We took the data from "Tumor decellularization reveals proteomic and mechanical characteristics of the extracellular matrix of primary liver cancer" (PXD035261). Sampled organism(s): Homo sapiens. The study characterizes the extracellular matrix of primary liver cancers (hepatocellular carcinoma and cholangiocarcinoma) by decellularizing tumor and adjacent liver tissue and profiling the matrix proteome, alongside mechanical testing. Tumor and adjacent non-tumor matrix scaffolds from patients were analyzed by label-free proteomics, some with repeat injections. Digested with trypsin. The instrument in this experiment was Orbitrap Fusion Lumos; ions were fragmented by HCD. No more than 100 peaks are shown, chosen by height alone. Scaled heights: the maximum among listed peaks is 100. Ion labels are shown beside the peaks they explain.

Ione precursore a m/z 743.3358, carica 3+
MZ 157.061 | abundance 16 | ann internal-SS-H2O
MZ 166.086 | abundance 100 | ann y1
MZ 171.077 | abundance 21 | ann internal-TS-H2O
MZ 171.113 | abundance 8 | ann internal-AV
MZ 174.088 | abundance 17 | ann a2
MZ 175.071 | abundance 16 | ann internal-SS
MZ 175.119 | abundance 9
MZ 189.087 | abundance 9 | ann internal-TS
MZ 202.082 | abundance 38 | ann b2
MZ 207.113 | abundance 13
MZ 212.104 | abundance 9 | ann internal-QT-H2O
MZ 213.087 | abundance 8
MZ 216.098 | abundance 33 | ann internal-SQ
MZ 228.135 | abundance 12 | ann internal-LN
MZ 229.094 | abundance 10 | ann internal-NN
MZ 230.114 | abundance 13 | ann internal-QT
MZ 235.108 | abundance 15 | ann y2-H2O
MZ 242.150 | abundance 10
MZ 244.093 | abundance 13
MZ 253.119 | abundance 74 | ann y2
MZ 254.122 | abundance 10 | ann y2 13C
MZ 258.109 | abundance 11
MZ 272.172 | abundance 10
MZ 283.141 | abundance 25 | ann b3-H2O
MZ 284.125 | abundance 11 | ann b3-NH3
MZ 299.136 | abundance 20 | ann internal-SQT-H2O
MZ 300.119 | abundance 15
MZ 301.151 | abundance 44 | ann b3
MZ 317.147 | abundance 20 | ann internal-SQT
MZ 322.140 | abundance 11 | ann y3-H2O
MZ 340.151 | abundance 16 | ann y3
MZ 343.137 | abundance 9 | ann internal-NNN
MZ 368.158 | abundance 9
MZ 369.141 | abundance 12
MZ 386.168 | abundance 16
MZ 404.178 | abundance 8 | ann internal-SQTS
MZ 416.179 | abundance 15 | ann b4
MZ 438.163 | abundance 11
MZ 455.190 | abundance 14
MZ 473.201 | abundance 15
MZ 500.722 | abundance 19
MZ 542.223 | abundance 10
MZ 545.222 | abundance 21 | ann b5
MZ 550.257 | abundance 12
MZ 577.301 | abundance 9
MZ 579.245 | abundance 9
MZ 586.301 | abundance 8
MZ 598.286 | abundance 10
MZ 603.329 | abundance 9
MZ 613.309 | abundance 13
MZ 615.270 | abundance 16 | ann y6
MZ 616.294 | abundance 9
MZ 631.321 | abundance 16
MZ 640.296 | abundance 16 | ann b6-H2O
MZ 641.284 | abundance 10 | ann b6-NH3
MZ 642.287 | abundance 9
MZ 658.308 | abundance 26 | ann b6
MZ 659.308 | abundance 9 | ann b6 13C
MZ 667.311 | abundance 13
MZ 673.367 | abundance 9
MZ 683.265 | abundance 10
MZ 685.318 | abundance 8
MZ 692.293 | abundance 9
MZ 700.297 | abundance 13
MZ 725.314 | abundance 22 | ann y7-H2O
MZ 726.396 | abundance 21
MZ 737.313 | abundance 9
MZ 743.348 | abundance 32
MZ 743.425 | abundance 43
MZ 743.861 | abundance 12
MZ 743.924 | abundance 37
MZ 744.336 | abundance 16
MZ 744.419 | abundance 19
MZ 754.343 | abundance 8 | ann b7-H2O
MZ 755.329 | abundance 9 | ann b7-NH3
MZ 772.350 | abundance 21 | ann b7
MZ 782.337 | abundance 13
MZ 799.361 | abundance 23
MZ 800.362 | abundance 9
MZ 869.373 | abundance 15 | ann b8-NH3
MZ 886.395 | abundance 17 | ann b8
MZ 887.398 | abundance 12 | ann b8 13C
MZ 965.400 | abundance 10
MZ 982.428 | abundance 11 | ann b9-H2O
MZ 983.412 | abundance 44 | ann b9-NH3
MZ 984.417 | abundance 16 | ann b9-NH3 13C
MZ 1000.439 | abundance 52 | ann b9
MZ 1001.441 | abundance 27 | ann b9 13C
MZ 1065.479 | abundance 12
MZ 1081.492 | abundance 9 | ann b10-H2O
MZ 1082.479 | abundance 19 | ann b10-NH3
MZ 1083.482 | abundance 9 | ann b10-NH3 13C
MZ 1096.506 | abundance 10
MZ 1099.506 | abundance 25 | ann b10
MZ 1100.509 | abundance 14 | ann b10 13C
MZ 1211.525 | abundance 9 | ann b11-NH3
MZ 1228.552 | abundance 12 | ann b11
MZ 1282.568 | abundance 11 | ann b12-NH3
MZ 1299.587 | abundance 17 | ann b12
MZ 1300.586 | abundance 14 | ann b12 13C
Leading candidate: NSVDELNNNVEAVSQTSSSSF
How sure: secure, 99%
Alternatives: none
Mods: none; Molecular formula: C90H142N26O40; Theoretical neutral mass: 2226.9877 Da; Precursor error: -0.9 ppm; Intensity explained: 63%; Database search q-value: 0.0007; Protein: Fibrinogen beta chain (FGB, P02675); Location: 125-145; Neutral mass: 2226.986 Da; Order not shown by the fragments: N1-S2, V13-Q15, T16-S18